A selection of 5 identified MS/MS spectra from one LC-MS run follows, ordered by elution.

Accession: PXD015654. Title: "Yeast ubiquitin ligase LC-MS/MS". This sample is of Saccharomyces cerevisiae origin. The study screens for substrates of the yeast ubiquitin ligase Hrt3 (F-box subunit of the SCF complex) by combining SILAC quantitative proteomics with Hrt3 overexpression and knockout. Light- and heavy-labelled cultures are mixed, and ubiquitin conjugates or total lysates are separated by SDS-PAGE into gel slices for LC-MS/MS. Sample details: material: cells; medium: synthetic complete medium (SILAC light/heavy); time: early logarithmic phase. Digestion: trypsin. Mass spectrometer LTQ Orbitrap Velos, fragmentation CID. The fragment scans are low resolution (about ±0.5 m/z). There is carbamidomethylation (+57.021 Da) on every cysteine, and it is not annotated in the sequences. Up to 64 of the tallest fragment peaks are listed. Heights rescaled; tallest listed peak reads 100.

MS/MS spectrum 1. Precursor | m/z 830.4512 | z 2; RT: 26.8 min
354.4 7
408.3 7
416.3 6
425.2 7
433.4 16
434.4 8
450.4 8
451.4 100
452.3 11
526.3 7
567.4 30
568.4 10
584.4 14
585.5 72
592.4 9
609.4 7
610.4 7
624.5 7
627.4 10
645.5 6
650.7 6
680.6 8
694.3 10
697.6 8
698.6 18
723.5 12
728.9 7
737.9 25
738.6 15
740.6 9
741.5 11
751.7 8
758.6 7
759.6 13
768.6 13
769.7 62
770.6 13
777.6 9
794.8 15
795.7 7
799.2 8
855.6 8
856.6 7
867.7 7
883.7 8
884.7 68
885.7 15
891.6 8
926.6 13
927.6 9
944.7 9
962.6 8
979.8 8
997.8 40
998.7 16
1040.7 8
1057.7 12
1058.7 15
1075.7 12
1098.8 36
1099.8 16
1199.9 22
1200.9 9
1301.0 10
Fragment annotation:
354.4	y3 +NSK(+6)
451.4	y4 +P
585.5	y5 +K(+6)
698.6	y6 +I
769.7	y7 +A
884.7	y8 +D
997.8	y9 +L
1098.8	y10 +T
1199.9	y11 +T
1301.0	y12 +T
891.6	b9
962.6	b10 +A
1075.7	b11 +I
567.4	y5-H2O
680.6	y6-H2O
751.7	y7-H2O
867.7	y8-NH3
979.8	y9-H2O
645.5	b7-H2O
758.6	b8-H2O
759.6	b8-NH3
944.7	b10-H2O
1057.7	b11-H2O
1058.7	b11-NH3
433.4	a5 or y4-H2O
452.3	y4 iso1
568.4	y5-H2O iso1
770.6	y7 iso1
885.7	y8 iso1
998.7	y9 iso1
1099.8	y10 iso1
1200.9	y11 iso1
Sequences that fit:
  ANSSTTTLDAIK(+6)PNSK(+6) (prob. 0.99)

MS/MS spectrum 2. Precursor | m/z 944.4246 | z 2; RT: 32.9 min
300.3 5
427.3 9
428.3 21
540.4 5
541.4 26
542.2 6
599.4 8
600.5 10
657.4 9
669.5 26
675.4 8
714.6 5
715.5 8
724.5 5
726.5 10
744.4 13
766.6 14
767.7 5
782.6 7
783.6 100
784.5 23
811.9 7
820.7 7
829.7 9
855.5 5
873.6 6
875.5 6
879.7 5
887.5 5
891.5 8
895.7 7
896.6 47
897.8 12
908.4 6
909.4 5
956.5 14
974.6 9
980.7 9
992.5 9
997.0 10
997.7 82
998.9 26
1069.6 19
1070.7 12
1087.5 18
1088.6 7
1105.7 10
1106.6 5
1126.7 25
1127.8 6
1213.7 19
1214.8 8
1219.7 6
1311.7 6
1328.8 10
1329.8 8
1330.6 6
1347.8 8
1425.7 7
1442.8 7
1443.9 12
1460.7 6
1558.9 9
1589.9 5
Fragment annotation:
300.3	y2 +DR(+10)
428.3	y3 +Q
541.4	y4 +L
669.5	y5 +Q
783.6	y6 +N
896.6	y7 +L
997.7	y8 +T
1126.7	y9 +E
1213.7	y10 +S
1328.8	y11 +D
1443.9	y12 +D
1558.9	y13 +D
829.7	y14++ +V
675.4	b6
891.5	b8 +SE
992.5	b9 +T
1105.7	b10 +L
1219.7	b11 +N
1347.8	b12 +Q
1460.7	b13 +L
766.6	y6-NH3
879.7	y7-NH3
980.7	y8-NH3
1311.7	y11-NH3
1425.7	y12-H2O
427.3	b4-H2O
657.4	b6-H2O
744.4	b7-H2O
873.6	b8-H2O
1442.8	b13-H2O
542.2	y4 iso1
767.7	y6-NH3 iso1
784.5	y6 iso1
897.8	y7 iso1
998.9	y8 iso1
1106.6	b10 iso1
1127.8	y9 iso1
1214.8	y10 iso1
Sequences that fit:
  ETVDDDSETLNQLQDR(+10) (prob. 0.99)

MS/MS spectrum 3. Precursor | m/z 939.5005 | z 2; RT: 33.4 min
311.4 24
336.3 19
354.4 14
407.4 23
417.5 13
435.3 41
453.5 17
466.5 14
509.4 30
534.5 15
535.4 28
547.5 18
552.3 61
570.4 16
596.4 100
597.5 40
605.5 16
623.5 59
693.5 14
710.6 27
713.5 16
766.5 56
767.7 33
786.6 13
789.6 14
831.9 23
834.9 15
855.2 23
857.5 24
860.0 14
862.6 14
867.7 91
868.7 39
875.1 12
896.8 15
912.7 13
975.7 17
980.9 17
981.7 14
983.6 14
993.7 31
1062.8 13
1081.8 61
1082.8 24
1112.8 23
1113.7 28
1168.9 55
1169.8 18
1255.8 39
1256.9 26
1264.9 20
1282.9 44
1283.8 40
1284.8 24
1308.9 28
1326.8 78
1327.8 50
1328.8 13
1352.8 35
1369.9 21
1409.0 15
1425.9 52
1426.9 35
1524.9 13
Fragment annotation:
311.4	y3 +SAK(+6)
509.4	y5 +PT
596.4	y6 +S
766.5	y8 +GI
867.7	y9 +T
1081.8	y11 +TL
1168.9	y12 +S
1255.8	y13 +S
1326.8	y14 +A
1425.9	y15 +V
713.5	y15++
1524.9	y16 +V
875.1	y18++ +SH
354.4	b3 +ESH
453.5	b4 +V
552.3	b5 +V
623.5	b6 +A
710.6	b7 +S
1112.8	b11
1282.9	b13 +GI
1369.9	b14 +S
336.3	b3-H2O
435.3	b4-H2O
534.5	b5-H2O
605.5	b6-H2O
693.5	b7-NH3
993.7	b10-H2O
1264.9	b13-H2O
983.6	a10
597.5	y6 iso1
868.7	y9 iso1
1082.8	y11 iso1
1256.9	y13 iso1
1283.8	b13 iso1
1327.8	y14 iso1
1426.9	y15 iso1
Sequences that fit:
  ESHVVASSTLTGISPTSAK(+6) (prob. 0.99)

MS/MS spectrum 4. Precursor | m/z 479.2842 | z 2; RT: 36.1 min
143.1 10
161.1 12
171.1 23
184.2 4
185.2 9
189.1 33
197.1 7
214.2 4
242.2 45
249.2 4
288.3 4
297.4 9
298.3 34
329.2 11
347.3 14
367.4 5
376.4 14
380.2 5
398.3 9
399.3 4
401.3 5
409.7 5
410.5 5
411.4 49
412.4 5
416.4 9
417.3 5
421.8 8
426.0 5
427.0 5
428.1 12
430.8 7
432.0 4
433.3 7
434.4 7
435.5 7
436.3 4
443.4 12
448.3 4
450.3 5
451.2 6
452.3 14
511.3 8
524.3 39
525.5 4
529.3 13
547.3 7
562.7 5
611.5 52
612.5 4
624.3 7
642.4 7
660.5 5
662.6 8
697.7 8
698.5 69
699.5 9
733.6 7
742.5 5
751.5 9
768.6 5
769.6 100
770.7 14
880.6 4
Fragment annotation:
185.2	y1 +R(+10)
298.3	y2 +L
411.4	y3 +L
524.3	y4 +L
611.5	y5 +S
698.5	y6 +S
769.6	y7 +A
189.1	b2 +ST
347.3	b4 +AS
434.4	b5 +S
547.3	b6 +L
660.5	b7 +L
297.4	y5-H2O++
751.5	y7-H2O
376.4	y7-H2O++
171.1	b2-H2O
242.2	b3-H2O
329.2	b4-H2O
529.3	b6-H2O
642.4	b7-H2O
161.1	a2
412.4	y3 iso1
525.5	y4 iso1
612.5	y5 iso1
699.5	y6 iso1
770.7	y7 iso1
Sequences that fit:
  STASSLLLR(+10) (prob. 0.99)

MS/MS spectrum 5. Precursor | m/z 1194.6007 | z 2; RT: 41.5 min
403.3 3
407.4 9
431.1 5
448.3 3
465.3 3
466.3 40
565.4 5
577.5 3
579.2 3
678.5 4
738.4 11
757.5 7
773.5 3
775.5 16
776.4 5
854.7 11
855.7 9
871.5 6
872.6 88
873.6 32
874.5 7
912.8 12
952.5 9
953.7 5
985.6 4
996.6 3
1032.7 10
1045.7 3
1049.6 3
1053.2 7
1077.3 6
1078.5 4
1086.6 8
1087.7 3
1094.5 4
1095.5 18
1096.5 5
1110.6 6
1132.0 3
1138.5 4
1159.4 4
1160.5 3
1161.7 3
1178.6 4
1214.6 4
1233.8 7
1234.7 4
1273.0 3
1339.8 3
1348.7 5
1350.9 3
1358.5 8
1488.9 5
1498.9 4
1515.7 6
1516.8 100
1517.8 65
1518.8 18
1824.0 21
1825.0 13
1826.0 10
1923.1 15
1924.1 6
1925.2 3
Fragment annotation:
466.3	y4
678.5	y6 +PD
775.5	y7 +P
872.6	y8 +P
985.6	y9 +I
1824.0	y17
912.8	y17++
1053.2	y19++ +FK(+6)
1110.6	y20++ +D
431.1	b4
565.4	b5 +K(+6)
1032.7	b10
1516.8	b14
1923.1	b18
448.3	y4-H2O
757.5	y7-H2O
1339.8	y12-NH3
1498.9	b14-H2O
403.3	a4
776.4	y7 iso1
873.6	y8 iso1
1517.8	b14 iso1
1825.0	y17 iso1
1924.1	b18 iso1
Sequences that fit:
  APDFK(+6)PPSADEELIPPPDPESK(+6) (prob. 0.99)